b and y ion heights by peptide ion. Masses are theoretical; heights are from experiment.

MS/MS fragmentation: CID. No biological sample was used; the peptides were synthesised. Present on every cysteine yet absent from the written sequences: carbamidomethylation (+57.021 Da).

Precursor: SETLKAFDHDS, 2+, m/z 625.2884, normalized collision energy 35
217.08	70	b2+
221.08	10	y2+
318.13	120	b3+
358.14	110	y3+
410.19	30	y7++
431.21	40	b4+
466.73	30	y8++
473.16	100	y4+
515.25	220	b9++
517.25	260	y9++
559.31	60	b5+
572.77	999	b10++
581.77	270	y10++
630.35	30	b6+
691.27	280	y6+
777.41	90	b7+
819.36	220	y7+
892.44	260	b8+
932.45	90	y8+
1029.50	50	b9+
1033.49	90	y9+

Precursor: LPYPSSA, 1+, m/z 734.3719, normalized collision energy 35
211.14	10	b2+
264.12	30	y3+
361.17	999	y4+
374.21	260	b3+
471.26	30	b4+
524.24	659	y5+
558.29	100	b5+
621.29	230	y6+
645.32	110	b6+

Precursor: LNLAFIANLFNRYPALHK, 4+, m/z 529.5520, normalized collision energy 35
228.13	130	b2+
283.18	10	y5++
341.22	50	b3+
382.55	30	y9+++
412.26	40	b4+
420.24	30	y10+++
458.25	120	y11+++
468.29	10	y4+
481.93	120	y12+++
499.78	70	y8++
519.63	120	y13+++
559.32	90	b5+
565.35	120	y5+
568.65	120	y14+++
573.31	390	y9++
592.33	370	y15+++
629.86	999	y10++
657.03	20	b17+++
668.04	200	y17+++
672.41	110	b6+
686.88	380	y11++
694.40	20	b12++
722.40	280	y12++
728.41	20	y6+
743.45	20	b7+
778.94	70	y13++
852.47	80	y14++
857.49	80	b8+
887.99	30	y15++

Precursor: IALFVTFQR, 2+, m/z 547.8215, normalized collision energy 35
175.12	70	y1+
185.13	180	b2+
298.21	250	b3+
303.18	100	y2+
399.22	30	y6++
445.28	310	b4+
450.25	410	y3+
455.76	639	y7++
491.28	70	y8++
551.29	50	y4+
645.40	130	b6+
650.36	999	y5+
792.47	60	b7+
797.43	759	y6+
910.51	539	y7+
920.52	90	b8+
981.55	80	y8+

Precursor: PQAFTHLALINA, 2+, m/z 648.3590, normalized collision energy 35
204.10	110	y2+
226.12	70	b2+
297.16	30	b3+
317.18	110	y3+
341.67	30	b6++
398.21	50	b7++
430.27	80	y4+
433.73	220	b8++
444.22	30	b4+
490.27	999	b9++
501.30	80	y5+
545.27	50	b5+
546.81	370	b10++
599.83	110	y11++
603.84	430	b11++
614.39	50	y6+
682.33	90	b6+
751.45	50	y7+
795.41	210	b7+
852.49	40	y8+
866.45	320	b8+
979.54	509	b9+
999.56	50	y9+
1070.60	130	y10+
1092.62	759	b10+

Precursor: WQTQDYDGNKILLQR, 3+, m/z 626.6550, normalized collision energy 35
315.15	93	b2+
416.19	40	b3+
471.30	80	y8++
529.35	80	y4+
610.34	80	y10++
642.43	53	y5+
659.28	27	b5+
667.86	67	y11++
731.89	120	y12++
782.41	999	y13++
846.44	67	y14++
937.37	13	b7+

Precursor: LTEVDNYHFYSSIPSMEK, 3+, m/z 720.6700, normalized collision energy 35
215.14	20	b2+
344.18	10	b3+
443.25	20	b4+
558.28	10	b5+
560.26	10	b9++
591.28	160	y5+
641.79	20	b10++
663.31	50	y11++
672.32	20	b6+
685.31	50	b11++
704.36	30	y6+
744.85	20	y12++
785.36	40	b13++
791.40	30	y7+
801.87	80	y13++
835.38	40	b7+
859.38	270	y14++
878.43	50	y8+
908.91	310	y15++
973.44	999	y16++
1023.96	200	y17++
1041.49	30	y9+
1188.56	20	y10+

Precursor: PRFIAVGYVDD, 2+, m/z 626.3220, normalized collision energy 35
249.07	265	y2+
348.14	41	y3+
371.22	10	b7++
452.76	71	b8++
502.29	163	b9++
511.20	41	y4+
514.31	61	b4+
559.80	235	b10++
568.22	122	y5+
577.80	31	y10++
585.35	92	b5+
667.29	51	y6+
684.42	214	b6+
738.33	41	y7+
741.44	51	b7+
904.50	173	b8+
1003.57	999	b9+

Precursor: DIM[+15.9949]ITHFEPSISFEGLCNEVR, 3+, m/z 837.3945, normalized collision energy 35
274.19	100	y2+
364.18	40	b6++
376.15	40	b3+
395.70	20	y6++
403.23	70	y3+
424.21	20	y7++
488.73	40	y8++
489.24	40	b4+
502.23	20	b8++
517.27	280	y4+
550.76	20	b9++
562.26	70	y9++
590.29	20	b5+
594.27	40	b10++
605.78	110	y10++
650.82	100	b11++
662.32	110	y11++
677.30	749	y5+
694.33	280	b12++
727.34	50	b6+
754.36	390	y13++
767.87	140	b13++
790.39	270	y6+
818.89	80	y14++
847.41	999	y7+
860.90	380	b15++
874.41	70	b7+
892.42	20	y15++
917.44	689	b16++
960.95	60	y16++
976.45	470	y8+
997.46	400	b17++
1003.46	729	b8+
1011.47	50	y17++
1054.48	230	b18++
1068.01	160	y18++
1100.51	30	b9+
1119.00	509	b19++
1123.52	150	y9+
1141.53	30	y19++
1168.53	899	b20++
1187.54	70	b10+
1210.55	180	y10+
1300.62	280	b11+
1323.64	10	y11+
1387.66	90	b12+
1534.72	30	b13+
1663.77	20	b14+

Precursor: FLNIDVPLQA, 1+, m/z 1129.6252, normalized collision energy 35
375.20	20	b3+
428.25	999	y4+
488.29	20	b4+
527.32	130	y5+
603.31	40	b5+
642.35	30	y6+
702.38	899	b6+
755.43	30	y7+
799.43	10	b7+
869.47	30	y8+
912.52	180	b8+
1040.58	859	b9+

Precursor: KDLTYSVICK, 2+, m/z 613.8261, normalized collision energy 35
244.13	135	b2+
307.14	370	y2+
311.17	34	b5++
354.68	34	b6++
357.21	123	b3+
385.20	67	y6++
420.23	236	y3+
435.72	11	y7++
458.26	90	b4+
460.76	22	b8++
492.27	45	y8++
519.30	101	y4+
540.77	56	b9++
549.78	90	y9++
606.33	348	y5+
621.32	45	b5+
708.36	90	b6+
769.39	505	y6+
807.42	202	b7+
870.44	505	y7+
920.51	370	b8+
983.52	517	y8+
1080.54	258	b9+
1098.55	999	y9+

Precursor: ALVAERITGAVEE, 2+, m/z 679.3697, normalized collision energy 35
277.10	230	y2+
284.20	70	b3+
320.69	10	b6++
355.23	20	b4+
376.17	220	y3+
377.23	30	b7++
427.76	20	b8++
447.21	90	y4+
456.27	10	b9++
484.28	40	b5+
491.79	90	b10++
504.23	370	y5+
537.77	40	y10++
541.32	220	b11++
587.31	110	y11++
605.28	230	y6+
605.84	699	b12++
640.38	70	b6+
718.36	50	y7+
753.46	320	b7+
854.51	809	b8+
874.46	40	y8+
911.53	180	b9+
982.57	639	b10+
1003.51	50	y9+
1074.54	110	y10+
1081.64	999	b11+
1173.61	30	y11+
1210.68	70	b12+

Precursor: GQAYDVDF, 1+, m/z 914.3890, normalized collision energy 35
420.19	40	b4+
495.21	10	y4+
535.21	100	b5+
634.28	999	b6+
658.27	110	y5+
729.31	120	y6+
749.31	599	b7+

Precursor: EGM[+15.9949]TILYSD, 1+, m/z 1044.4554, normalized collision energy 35
334.11	18	b3+
384.14	36	y3+
497.22	71	y4+
548.24	196	b5+
610.31	71	y5+
661.32	410	b6+
711.36	196	y6+
824.39	999	b7+
858.39	54	y7+
911.42	624	b8+